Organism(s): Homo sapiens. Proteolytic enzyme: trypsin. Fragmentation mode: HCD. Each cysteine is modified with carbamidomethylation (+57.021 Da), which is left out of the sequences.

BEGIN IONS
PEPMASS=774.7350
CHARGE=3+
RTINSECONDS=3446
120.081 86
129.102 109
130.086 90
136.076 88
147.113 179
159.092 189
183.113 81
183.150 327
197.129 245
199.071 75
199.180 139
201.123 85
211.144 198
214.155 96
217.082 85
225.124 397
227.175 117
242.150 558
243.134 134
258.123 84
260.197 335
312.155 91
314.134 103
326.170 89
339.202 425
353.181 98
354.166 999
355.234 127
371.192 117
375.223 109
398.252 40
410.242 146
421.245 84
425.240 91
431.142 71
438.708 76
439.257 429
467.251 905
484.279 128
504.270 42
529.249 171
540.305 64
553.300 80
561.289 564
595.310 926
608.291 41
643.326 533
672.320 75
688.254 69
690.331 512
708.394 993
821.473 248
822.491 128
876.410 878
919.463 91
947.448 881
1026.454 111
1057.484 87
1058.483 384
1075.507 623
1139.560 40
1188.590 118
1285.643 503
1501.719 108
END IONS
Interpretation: [Gln->pyro-Glu]-QLELQILSEPIQAWEGEDIK (0.99)
PTMs: cyclisation to pyroglutamate on the N-terminus
Chemical formula: C105H164N24O35
Precursor error: +1.8 ppm
Intensity explained: 93%
Bonds covered: 17 of 19
Protein: Rho guanine nucleotide exchange factor 6 (ARHGEF6, Q15052)
Position in protein: 426-445
Taxon: Homo sapiens
Measured neutral mass: 2321.183 Da
Peaks accounted for: 129.102 is y1-H2O, 130.086 is y1-NH3, 147.113 is y1, 159.092 is Imm-W, 183.113 is int. LS-H2O, 183.150 is int. PI-CO, 197.129 is a2, 199.071 is int. SE-H2O, 199.180 is int. IL-CO, 201.123 is int. LS, 211.144 is int. PI, 214.155 is int. LQ-CO, 217.082 is int. SE, 225.124 is b2, 227.175 is int. IL, 242.150 is int. LQ, 243.134 is int. LE, 258.123 is int. AW, 260.197 is y2, 314.134 is int. SEP, 326.170 is a3, 339.202 is int. PIQ, 353.181 is int. ELQ-H2O, 354.166 is b3, 355.234 is int. LQI, 371.192 is int. ELQ, 375.223 is y3, 410.242 is int. PIQA, 431.142 is int. EGED, 438.708 is y7++, 439.257 is a4, 467.251 is b4, 484.279 is int. LELQ, 504.270 is y4, 529.249 is y9-H2O++, 561.289 is y5, 595.310 is b5, 643.326 is y11++, 672.320 is y6-H2O, 690.331 is y6, 708.394 is b6, 821.473 is b7, 876.410 is y7, 919.463 is y16-H2O++, 947.448 is y8, 1058.483 is y9-NH3, 1075.507 is y9, 1188.590 is y10, 1285.643 is y11, 1501.719 is y13